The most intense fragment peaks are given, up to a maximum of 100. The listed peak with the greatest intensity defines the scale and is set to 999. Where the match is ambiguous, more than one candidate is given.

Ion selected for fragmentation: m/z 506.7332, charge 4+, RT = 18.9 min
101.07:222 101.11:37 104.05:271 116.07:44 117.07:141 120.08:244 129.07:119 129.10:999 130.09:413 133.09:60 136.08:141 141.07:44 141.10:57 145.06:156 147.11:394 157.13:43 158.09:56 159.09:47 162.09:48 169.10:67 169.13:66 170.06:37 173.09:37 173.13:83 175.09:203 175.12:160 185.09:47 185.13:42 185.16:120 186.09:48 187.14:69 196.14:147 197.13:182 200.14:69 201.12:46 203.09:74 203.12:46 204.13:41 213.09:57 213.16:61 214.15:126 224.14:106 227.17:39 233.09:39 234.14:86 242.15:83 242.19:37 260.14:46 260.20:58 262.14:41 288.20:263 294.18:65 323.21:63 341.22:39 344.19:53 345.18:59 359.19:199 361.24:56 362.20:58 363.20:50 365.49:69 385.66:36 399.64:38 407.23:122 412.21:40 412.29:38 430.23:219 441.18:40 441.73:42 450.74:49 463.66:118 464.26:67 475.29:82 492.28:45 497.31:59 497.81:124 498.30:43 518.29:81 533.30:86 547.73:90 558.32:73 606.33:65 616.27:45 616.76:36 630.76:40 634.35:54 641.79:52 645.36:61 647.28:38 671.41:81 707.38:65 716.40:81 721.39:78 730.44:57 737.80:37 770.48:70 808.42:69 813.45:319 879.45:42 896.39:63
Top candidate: SGQSEDRQPVPGQQMTLK, carrying a calcium ion in place of two protons (+37.947 Da) at an undetermined site (prob. 40%); or none of these (prob. 60%)
Observed mass: 2022.904 Da
Assignments: 129.10 is y1-H2O, 130.09 is y1-NH3, 147.11 is y1, 104.05 is imm. M, 101.07 is imm. Q, 145.06 is b2, 117.07 is a2, 463.66 is b8(2+), 260.20 is y2, 361.24 is y3, 492.28 is y4, 399.64 is b7(2+), 242.19 is y2-H2O, 101.11 is imm. K

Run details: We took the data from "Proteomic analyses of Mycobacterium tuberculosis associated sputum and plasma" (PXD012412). Species in the dataset: Mycobacterium tuberculosis and Homo sapiens. Sample conditions: material: blood plasma; extract: FASP tryptic digest. The proteins had been digested by trypsin. Acquired on Q Exactive with HCD.